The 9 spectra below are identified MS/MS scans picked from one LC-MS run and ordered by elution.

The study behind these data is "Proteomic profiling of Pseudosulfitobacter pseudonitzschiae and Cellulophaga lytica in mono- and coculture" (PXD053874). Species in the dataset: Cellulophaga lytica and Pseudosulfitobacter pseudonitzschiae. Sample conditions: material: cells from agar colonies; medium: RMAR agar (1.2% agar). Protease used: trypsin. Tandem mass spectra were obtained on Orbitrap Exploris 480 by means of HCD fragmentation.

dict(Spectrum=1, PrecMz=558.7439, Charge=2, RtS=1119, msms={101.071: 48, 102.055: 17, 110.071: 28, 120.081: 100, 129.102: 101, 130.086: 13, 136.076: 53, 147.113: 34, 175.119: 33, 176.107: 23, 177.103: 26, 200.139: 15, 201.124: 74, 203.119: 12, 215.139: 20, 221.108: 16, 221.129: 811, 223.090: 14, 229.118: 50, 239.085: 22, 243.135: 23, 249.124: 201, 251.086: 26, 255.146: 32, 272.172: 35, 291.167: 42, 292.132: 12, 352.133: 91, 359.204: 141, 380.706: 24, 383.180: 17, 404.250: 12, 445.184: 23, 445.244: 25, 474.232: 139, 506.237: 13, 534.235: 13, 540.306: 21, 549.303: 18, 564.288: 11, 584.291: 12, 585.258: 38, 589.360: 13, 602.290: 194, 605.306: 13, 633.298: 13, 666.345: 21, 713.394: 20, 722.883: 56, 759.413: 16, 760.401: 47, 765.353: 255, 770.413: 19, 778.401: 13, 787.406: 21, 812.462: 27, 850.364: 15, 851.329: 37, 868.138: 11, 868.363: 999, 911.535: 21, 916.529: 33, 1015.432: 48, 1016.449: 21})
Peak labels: 175.119 is y1 +R, 272.172 is y2 +P, 359.204 is y3 +S, 474.232 is y4 +D, 602.290 is y5 +Q, 765.353 is y6 +Y, 383.180 is y6^2+, 868.363 is y7 +C, 1015.432 is y8 +F, 249.124 is b2 +TF, 352.133 is b3 +C, 255.146 is y2-17, 585.258 is y5-17, 851.329 is y7-17, 221.129 is a2, 223.090 is int FC-28, 251.086 is int FC, 101.071 is immonium Q, 120.081 is immonium F, 136.076 is immonium Y
Match: TFCYQDSPR, 0.90

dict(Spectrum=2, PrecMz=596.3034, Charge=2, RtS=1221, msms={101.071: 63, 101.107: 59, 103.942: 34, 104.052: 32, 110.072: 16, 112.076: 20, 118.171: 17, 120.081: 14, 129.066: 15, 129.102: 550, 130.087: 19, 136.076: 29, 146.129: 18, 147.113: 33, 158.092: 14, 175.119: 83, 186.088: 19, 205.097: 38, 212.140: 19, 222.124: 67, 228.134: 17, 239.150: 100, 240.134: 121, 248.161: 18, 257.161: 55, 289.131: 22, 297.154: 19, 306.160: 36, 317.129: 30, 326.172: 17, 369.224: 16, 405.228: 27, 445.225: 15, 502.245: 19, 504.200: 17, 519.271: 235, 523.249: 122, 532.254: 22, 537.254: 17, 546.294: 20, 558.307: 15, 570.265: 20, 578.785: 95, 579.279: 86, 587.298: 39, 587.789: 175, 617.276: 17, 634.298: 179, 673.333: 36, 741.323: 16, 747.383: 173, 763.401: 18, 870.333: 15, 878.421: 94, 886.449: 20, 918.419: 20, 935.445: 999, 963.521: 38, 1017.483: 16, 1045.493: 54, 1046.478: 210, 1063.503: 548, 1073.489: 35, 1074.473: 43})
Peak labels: 175.119 is y1 +R, 306.160 is y2 +M, 405.228 is y3 +V, 519.271 is y4 +N, 634.298 is y5 +D, 747.383 is y6 +L, 878.421 is y7 +M, 935.445 is y8 +G, 1063.503 is y9 +Q, 532.254 is y9^2+, 257.161 is b2 +KQ, 445.225 is b4 +GM, 558.307 is b5 +L, 673.333 is b6 +D, 886.449 is b8 +NV, 1017.483 is b9 +M, 158.092 is y1-17, 289.131 is y2-17, 502.245 is y4-17, 617.276 is y5-17, 918.419 is y8-17, 1045.493 is y9-18, 1046.478 is y9-17, 523.249 is y9-18^2+, 239.150 is b2-18, 240.134 is b2-17, 297.154 is b3-17, 101.107 is a1, 587.298 is precursor-18^2+, 587.789 is precursor-17^2+, 186.088 is int QG, 317.129 is int QGM, 101.071 is immonium Q, 104.052 is immonium M
Match: KQGMLDNVMR, 0.99
Intensity explained: 73%; Cleavages seen: 9 of 9; Specificity: one end was not made by the enzyme

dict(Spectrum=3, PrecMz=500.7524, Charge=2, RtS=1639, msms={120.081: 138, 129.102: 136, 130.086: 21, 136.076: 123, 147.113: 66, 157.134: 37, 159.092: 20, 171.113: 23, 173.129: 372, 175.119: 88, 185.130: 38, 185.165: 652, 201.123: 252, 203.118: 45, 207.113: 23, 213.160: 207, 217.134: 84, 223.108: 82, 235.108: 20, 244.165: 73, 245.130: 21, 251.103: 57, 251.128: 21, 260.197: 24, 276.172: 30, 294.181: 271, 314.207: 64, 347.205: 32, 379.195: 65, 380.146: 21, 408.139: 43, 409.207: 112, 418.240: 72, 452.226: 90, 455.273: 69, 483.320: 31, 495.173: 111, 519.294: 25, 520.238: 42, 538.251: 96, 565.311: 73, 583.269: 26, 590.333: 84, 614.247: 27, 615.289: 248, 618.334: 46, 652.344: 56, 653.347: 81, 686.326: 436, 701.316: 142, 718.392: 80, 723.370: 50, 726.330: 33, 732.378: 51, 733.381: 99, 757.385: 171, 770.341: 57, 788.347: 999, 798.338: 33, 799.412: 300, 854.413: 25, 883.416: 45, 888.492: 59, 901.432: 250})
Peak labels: 147.113 is y1 +K, 294.181 is y2 +F, 409.207 is y3 +D, 538.251 is y4 +E, 701.316 is y5 +Y, 788.347 is y6 +S, 901.432 is y7 +L, 213.160 is b2 +VL, 129.102 is y1-18, 130.086 is y1-17, 276.172 is y2-18, 520.238 is y4-18, 770.341 is y6-18, 883.416 is y7-18, 185.165 is a2, 173.129 is int LS-28, 201.123 is int LS, 223.108 is int SY-28, 251.103 is int SY, 380.146 is int SYE, 408.139 is int YED, 495.173 is int SYED, 120.081 is immonium F, 136.076 is immonium Y
Match: VLSYEDFK, 0.99
Intensity explained: 60%; Cleavages seen: 7 of 7; Specificity: one end was not made by the enzyme

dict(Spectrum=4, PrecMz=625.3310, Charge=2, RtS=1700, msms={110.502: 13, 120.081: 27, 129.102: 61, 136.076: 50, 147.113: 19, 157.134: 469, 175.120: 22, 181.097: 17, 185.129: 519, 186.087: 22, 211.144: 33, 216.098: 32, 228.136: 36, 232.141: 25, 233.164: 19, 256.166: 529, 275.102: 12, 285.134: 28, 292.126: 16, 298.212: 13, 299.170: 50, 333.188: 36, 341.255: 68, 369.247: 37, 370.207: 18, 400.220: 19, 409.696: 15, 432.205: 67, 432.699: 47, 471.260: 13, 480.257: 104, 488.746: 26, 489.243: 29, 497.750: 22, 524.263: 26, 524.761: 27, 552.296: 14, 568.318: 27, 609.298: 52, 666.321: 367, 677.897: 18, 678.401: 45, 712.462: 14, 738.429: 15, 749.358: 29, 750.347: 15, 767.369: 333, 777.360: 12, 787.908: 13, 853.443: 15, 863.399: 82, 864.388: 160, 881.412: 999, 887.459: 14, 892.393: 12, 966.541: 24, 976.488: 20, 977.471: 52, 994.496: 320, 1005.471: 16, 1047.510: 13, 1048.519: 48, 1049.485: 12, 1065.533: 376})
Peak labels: 175.120 is y1 +R, 232.141 is y2 +G, 333.188 is y3 +T, 480.257 is y4 +F, 609.298 is y5 +E, 666.321 is y6 +G, 767.369 is y7 +T, 881.412 is y8 +N, 994.496 is y9 +I, 497.750 is y9^2+, 1065.533 is y10 +A, 185.129 is b2 +AL, 256.166 is b3 +A, 369.247 is b4 +I, 749.358 is y7-18, 750.347 is y7-17, 863.399 is y8-18, 864.388 is y8-17, 432.205 is y8-18^2+, 432.699 is y8-17^2+, 976.488 is y9-18, 977.471 is y9-17, 488.746 is y9-18^2+, 489.243 is y9-17^2+, 524.263 is y10-18^2+, 524.761 is y10-17^2+, 157.134 is a2, 341.255 is a4, 216.098 is int NT, 228.136 is int IN, 298.212 is int LAI, 299.170 is int AIN, 400.220 is int AINT, 120.081 is immonium F
Match: ALAINTGEFTGR, 0.99
Intensity explained: 89%; Cleavages seen: 10 of 11; Specificity: one end was not made by the enzyme

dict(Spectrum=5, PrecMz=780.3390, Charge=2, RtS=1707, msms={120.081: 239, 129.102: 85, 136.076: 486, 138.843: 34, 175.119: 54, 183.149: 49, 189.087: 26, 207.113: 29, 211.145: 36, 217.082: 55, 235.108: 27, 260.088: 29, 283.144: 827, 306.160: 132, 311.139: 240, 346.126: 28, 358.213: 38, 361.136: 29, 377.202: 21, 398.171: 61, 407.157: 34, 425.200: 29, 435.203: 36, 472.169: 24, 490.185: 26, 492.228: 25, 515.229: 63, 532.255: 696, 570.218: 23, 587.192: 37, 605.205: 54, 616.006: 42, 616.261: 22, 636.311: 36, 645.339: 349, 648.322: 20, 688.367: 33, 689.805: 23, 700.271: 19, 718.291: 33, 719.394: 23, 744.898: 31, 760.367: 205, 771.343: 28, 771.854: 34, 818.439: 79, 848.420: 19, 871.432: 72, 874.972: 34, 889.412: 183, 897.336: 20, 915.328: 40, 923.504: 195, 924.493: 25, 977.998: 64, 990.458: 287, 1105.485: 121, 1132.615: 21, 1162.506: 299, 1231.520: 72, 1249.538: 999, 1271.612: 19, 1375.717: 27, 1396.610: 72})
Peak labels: 175.119 is y1 +R, 306.160 is y2 +M, 435.203 is y3 +E, 532.255 is y4 +P, 645.339 is y5 +I, 760.367 is y6 +D, 889.412 is y7 +E, 990.458 is y8 +T, 1105.485 is y9 +D, 1162.506 is y10 +G, 1249.538 is y11 +S, 1396.610 is y12 +F, 311.139 is b2 +YF, 398.171 is b3 +S, 570.218 is b5 +GD, 515.229 is y4-17, 1231.520 is y11-18, 689.805 is y12-18^2+, 283.144 is a2, 183.149 is int IP-28, 189.087 is int DT-28, 207.113 is int FS-28, 211.145 is int IP, 217.082 is int DT, 235.108 is int FS, 260.088 is int SGD, 346.126 is int DTE, 361.136 is int SGDT, 407.157 is int FSGD, 120.081 is immonium F, 136.076 is immonium Y
Match: YFSGDTEDIPEMR, 0.99
Intensity explained: 82%; Cleavages seen: 12 of 12; Specificity: one end was not made by the enzyme

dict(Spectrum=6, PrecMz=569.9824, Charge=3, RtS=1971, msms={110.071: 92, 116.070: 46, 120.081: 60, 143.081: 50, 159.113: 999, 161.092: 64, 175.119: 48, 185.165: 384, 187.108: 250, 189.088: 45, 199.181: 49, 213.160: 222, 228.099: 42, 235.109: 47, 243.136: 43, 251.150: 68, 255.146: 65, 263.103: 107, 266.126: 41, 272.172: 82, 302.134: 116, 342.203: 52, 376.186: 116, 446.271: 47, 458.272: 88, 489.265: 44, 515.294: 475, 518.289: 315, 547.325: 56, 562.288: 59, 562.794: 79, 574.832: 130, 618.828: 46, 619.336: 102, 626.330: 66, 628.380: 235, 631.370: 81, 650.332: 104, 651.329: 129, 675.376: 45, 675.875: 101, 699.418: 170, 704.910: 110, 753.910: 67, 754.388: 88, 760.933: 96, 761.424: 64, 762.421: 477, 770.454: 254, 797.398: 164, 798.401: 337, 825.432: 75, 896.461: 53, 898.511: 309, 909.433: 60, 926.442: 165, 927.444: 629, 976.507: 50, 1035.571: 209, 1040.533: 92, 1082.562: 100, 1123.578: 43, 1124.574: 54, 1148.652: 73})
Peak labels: 175.119 is y1 +R, 518.289 is y4 +ELT, 761.424 is y6 +DK, 976.507 is y8 +TN, 1123.578 is y9 +F, 562.288 is y9^2+, 618.828 is y10^2+ +L, 675.376 is y11^2+ +L, 189.088 is b2 +ST, 628.380 is y5-18, 228.099 is b3-18, 161.092 is a2, 120.081 is immonium F, 562.794 is y9^2+ 13C, 1124.574 is y9 13C
Match: STGLLLFTNDKELTR, 0.90
Intensity explained: 14%; Cleavages seen: 8 of 14; Specificity: one end was not made by the enzyme

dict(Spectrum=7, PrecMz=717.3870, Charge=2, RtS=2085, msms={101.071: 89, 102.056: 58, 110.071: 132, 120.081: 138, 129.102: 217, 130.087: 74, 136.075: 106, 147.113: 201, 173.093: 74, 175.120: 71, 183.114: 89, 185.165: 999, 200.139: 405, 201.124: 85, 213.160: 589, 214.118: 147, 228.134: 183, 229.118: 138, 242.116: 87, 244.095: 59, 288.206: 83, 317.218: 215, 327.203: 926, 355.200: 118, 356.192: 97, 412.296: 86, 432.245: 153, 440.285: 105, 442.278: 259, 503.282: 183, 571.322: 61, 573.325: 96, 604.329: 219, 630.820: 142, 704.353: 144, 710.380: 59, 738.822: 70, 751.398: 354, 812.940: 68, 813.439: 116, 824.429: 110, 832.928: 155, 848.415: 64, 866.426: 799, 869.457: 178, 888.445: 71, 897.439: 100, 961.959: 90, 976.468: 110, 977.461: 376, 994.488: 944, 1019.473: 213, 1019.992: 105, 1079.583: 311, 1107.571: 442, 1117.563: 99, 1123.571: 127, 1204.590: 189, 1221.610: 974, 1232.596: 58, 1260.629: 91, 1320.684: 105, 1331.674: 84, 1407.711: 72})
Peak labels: 147.113 is y1 +K, 317.218 is y3 +GI, 432.245 is y4 +D, 503.282 is y5 +A, 604.329 is y6 +T, 751.398 is y7 +F, 866.426 is y8 +D, 994.488 is y9 +Q, 1107.571 is y10 +L, 1221.610 is y11 +N, 1320.684 is y12 +V, 213.160 is b2 +IV, 327.203 is b3 +N, 440.285 is b4 +L, 129.102 is y1-18, 130.087 is y1-17, 848.415 is y8-18, 976.468 is y9-18, 977.461 is y9-17, 1204.590 is y11-17, 185.165 is a2, 173.093 is int TA, 200.139 is int NL-28, 214.118 is int VN, 228.134 is int NL, 244.095 is int QD, 356.192 is int NLQ, 101.071 is immonium Q, 120.081 is immonium F
Match: IVNLQDFTADGIK, 0.99
Intensity explained: 71%; Cleavages seen: 11 of 12; Specificity: one end was not made by the enzyme

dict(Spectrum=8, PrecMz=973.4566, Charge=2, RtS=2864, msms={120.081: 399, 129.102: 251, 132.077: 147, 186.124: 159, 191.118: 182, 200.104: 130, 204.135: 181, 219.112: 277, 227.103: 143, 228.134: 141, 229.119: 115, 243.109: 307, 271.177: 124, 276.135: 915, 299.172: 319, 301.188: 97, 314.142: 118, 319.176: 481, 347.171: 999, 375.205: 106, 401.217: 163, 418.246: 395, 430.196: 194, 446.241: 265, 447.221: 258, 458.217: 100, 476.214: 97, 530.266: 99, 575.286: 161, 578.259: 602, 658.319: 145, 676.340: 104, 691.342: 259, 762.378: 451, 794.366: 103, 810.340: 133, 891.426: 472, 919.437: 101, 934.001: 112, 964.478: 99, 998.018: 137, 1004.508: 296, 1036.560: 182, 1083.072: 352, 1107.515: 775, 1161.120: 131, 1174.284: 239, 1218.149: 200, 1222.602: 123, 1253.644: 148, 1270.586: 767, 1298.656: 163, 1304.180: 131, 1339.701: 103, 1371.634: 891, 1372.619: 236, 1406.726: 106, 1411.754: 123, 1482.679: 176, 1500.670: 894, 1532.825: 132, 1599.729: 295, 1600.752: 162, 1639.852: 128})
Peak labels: 204.135 is y2 +GK, 447.221 is y4 +QD, 578.259 is y5 +M, 691.342 is y6 +L, 762.378 is y7 +A, 891.426 is y8 +E, 1004.508 is y9 +I, 1107.515 is y10 +C, 1270.586 is y11 +Y, 1371.634 is y12 +T, 1500.670 is y13 +E, 1599.729 is y14 +V, 219.112 is b2 +FA, 276.135 is b3 +G, 347.171 is b4 +A, 446.241 is b5 +V, 575.286 is b6 +E, 676.340 is b7 +T, 129.102 is y1-18, 186.124 is y2-18, 430.196 is y4-17, 1482.679 is y13-18, 658.319 is b7-18, 191.118 is a2, 319.176 is a4, 418.246 is a5, 200.104 is int AGA, 228.134 is int GAV, 229.119 is int VE, 299.172 is int AGAV, 120.081 is immonium F
Match: FAGAVETYCIEALMQDGK, 0.90

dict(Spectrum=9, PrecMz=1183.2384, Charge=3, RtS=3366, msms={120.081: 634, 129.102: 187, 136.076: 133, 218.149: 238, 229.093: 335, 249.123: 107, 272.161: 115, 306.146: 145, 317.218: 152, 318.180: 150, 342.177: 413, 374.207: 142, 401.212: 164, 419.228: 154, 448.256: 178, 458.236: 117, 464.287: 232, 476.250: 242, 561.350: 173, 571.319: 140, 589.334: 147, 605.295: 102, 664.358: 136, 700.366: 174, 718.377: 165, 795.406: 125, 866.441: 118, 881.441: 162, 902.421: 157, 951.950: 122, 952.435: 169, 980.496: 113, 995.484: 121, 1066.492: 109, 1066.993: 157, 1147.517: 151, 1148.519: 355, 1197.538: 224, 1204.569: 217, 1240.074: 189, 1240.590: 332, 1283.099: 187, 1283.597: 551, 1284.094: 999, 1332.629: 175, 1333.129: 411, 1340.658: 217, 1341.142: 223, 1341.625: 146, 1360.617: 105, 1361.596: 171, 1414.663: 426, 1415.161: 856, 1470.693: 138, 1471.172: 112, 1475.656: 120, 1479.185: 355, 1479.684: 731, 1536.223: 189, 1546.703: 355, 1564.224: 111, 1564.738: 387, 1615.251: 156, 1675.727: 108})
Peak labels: 218.149 is y2 +AK, 317.218 is y3 +V, 464.287 is y4 +F, 664.358 is y6 +AE, 795.406 is y7 +M, 866.441 is y8 +A, 995.484 is y9 +E, 1197.538 is y11 +SD, 1360.617 is y12 +Y, 1475.656 is y13 +N[Deamidated], 1546.703 is y14 +A, 1675.727 is y15 +E, 902.421 is y16^2+ +K, 951.950 is y17^2+ +V, 1066.492 is y19^2+ +ND, 1204.569 is y21^2+ +LY, 1240.074 is y22^2+ +A, 1283.597 is y23^2+ +S, 1333.129 is y24^2+ +V, 1414.663 is y25^2+ +Y, 1479.185 is y26^2+ +E, 1564.224 is y28^2+ +GL, 318.180 is b3 +LGF, 419.228 is b4 +T, 476.250 is b5 +G, 589.334 is b6 +L, 718.377 is b7 +E, 881.441 is b8 +Y, 980.496 is b9 +V, 1615.251 is b29^2+, 129.102 is y1-18, 401.212 is b4-18, 458.236 is b5-18, 571.319 is b6-18, 700.366 is b7-18, 448.256 is a5, 249.123 is int FT, 272.161 is int TGL, 306.146 is int GFT, 120.081 is immonium F, 136.076 is immonium Y, 1066.993 is y19^2+ 13C, 1284.094 is y23^2+ 13C, 1415.161 is y25^2+ 13C, 1479.684 is y26^2+ 13C, 1564.738 is y28^2+ 13C
Match: LGFTGLEYVSALYNDVKEAN[Deamidated]YSDEAMAEFVAK picked at isotope +2, 0.90
Intensity explained: 75%; Cleavages seen: 24 of 31